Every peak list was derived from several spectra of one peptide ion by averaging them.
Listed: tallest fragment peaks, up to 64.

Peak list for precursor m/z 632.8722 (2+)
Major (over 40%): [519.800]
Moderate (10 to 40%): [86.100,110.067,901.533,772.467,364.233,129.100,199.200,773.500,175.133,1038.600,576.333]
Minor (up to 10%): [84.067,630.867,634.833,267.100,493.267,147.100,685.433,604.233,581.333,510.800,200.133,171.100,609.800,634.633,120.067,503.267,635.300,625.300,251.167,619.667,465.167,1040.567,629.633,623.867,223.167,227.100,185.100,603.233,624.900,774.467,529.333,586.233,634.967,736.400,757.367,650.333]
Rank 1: IIHESGVQILR 99%
Theoretical neutral mass: 1263.7299 Da
Matched intensity: 46%
Cleavages seen: 6 of 10
From protein: Aspartate dehydrogenase domain-containing protein (Aspdh, Q5I0J9)
Protein positions: 83-93
Interpreted peaks:
364.233 → b3
493.267 → b4
510.800 → y9-H2O++
519.800 → y9++
529.333 → y4
576.333 → y10++
623.867 → parent-H2O++
685.433 → y6
736.400 → b7
772.467 → y7
901.533 → y8
1038.600 → y9

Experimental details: Biological source: Rattus norvegicus. Fragmentation was carried out by CID.